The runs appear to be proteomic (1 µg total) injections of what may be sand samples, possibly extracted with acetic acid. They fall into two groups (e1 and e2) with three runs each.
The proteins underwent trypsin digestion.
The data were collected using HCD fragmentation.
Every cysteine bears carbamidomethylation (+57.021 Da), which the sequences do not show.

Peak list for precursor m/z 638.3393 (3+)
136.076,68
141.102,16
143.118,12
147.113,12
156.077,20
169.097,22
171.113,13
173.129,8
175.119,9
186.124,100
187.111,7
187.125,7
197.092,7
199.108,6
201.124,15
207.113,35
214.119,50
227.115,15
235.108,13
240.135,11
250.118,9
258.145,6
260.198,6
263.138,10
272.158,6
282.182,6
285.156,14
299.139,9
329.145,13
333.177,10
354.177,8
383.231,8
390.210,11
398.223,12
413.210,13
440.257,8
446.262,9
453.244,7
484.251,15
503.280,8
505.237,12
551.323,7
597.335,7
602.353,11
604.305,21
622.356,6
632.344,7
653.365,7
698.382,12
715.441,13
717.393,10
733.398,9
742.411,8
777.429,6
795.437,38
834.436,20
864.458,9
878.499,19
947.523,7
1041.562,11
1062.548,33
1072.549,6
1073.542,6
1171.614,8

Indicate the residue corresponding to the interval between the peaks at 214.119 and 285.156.
The observed gap, 71.037, agrees with the residue mass of alanine (A), 71.037.

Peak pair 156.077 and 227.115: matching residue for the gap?
Peak-to-peak difference 71.038; matches alanine (A), residue mass 71.037.

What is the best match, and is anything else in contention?
1) NVASVSLAVNYPTLASVAH [probable, 90%]

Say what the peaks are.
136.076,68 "imm(Y)"
141.102,16 "unassigned"
143.118,12 "internal VA-CO"
147.113,12 "unassigned"
156.077,20 "y1"
169.097,22 "unassigned"
171.113,13 "internal VA"
173.129,8 "internal SL-CO"
175.119,9 "unassigned"
186.124,100 "a2"
187.111,7 "unassigned"
187.125,7 "unassigned"
197.092,7 "b2-NH3"
199.108,6 "internal PT"
201.124,15 "internal SL"
207.113,35 "y4(2+)"
214.119,50 "b2"
227.115,15 "y2"
235.108,13 "unassigned"
240.135,11 "internal VAS-H2O"
250.118,9 "unassigned"
258.145,6 "internal VAS"
260.198,6 "unassigned"
263.138,10 "unassigned"
272.158,6 "unassigned"
282.182,6 "unassigned"
285.156,14 "b3"
299.139,9 "unassigned"
329.145,13 "unassigned"
333.177,10 "unassigned"
354.177,8 "b4-H2O"
383.231,8 "internal PTLA"
390.210,11 "unassigned"
398.223,12 "y8(2+)"
413.210,13 "y4"
440.257,8 "unassigned"
446.262,9 "unassigned"
453.244,7 "b5-H2O"
484.251,15 "y5"
503.280,8 "unassigned"
505.237,12 "unassigned"
551.323,7 "unassigned"
597.335,7 "y6"
602.353,11 "unassigned"
604.305,21 "unassigned"
622.356,6 "unassigned"
632.344,7 "p-H2O(3+)"
653.365,7 "b7-H2O"
698.382,12 "y7"
715.441,13 "unassigned"
717.393,10 "unassigned"
733.398,9 "unassigned"
742.411,8 "b8"
777.429,6 "y8-H2O"
795.437,38 "y8"
834.436,20 "unassigned"
864.458,9 "unassigned"
878.499,19 "unassigned"
947.523,7 "unassigned"
1041.562,11 "unassigned"
1062.548,33 "unassigned"
1072.549,6 "y10"
1073.542,6 "unassigned"
1171.614,8 "y11"

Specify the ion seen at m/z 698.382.
It is y7 at m/z 698.382: the last 7 residues (TLASVAH), charge 1+.